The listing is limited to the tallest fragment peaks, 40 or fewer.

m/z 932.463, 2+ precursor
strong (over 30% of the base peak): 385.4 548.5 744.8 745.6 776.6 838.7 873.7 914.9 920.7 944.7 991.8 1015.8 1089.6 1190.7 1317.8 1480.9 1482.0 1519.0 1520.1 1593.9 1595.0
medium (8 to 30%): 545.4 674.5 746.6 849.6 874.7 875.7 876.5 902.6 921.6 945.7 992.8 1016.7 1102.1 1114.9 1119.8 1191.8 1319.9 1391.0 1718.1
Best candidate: SYDIAAEVAAQAEAQAQK - secure
PTMs: none
Chemical formula: C79H126N22O30
Residues the ladder does not order: S1-E7, A16-Q17
Peaks accounted for: y5+ at 545.4, y6+ at 674.5, y7+ at 745.6, y8+ at 873.7, y9+ at 944.7, y10+ at 1015.8, y11+ at 1114.9, b8+ at 849.6, b9+ at 920.7, b10+ at 991.8, b11+ at 1119.8, b12+ at 1190.7, b13+ at 1319.9, b14+ at 1391.0, b15+ at 1519.0, b17+ at 1718.1, b9-H2O+ at 902.6, y7+ isotope at 746.6, y8+ isotope at 874.7, b9+ isotope at 921.6, y9+ isotope at 945.7, b10+ isotope at 992.8, y10+ isotope at 1016.7, b12+ isotope at 1191.8, b15+ isotope at 1520.1

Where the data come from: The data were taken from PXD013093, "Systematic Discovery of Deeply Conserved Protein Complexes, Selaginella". Source species: Selaginella moellendorffii. The sample: run type: fraction series; material: green tissue; extract: native protein extract, size exclusion chromatography; fraction: SEC fraction 06. Protein digestion was performed with trypsin. The instrument in this experiment was Orbitrap Fusion Lumos. Fragment tolerance: 0.5 m/z.